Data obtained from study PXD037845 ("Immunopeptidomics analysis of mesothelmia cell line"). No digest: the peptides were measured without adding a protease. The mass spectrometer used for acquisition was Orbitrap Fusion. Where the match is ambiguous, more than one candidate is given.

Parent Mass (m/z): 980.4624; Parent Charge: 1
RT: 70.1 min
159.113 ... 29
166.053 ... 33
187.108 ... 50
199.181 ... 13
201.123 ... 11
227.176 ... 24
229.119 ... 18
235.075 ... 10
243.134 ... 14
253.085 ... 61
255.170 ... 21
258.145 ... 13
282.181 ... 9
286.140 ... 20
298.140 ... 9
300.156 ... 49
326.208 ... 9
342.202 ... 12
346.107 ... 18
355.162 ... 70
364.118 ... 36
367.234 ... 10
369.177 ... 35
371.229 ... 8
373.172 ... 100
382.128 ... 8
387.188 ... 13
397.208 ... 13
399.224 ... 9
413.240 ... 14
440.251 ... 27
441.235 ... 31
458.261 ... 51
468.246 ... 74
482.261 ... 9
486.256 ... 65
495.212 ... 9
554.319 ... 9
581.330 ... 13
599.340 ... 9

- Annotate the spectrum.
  {"a2": 159.113, "y1": 166.053, "b2": 187.108, "int LI-CO": 199.181, "int DL-CO": 201.123, "int LI": 227.176, "int DL": 229.119, "y2-H2O": 235.075, "int IE": 243.134, "y2": 253.085, "b3": 258.145, "int VAD": 286.140, "int ADL": 300.156, "int DLI": 342.202, "b4-H2O": 355.162, "y3-H2O": 364.118, "b4": 373.172, "y3": 382.128, "int VADL": 399.224, "int ADLI": 413.240, "a5": 458.261, "b5-H2O": 468.246, "b5": 486.256, "y4": 495.212, "b6-H2O": 581.330, "b6": 599.340}

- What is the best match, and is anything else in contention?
  SVADLIESM[+15.9949]
ID confidence: confident

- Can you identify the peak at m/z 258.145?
  mz=258.145; ion=b3; description=the first 3 residues (SVA), charge 1+

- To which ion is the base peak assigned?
  The ion at m/z 373.172 is b4, corresponding to the first 4 residues (SVAD), charge 1+.

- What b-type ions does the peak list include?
  b2, b3, b4, b5 and b6.

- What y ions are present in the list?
  y1, y2, y3 and y4.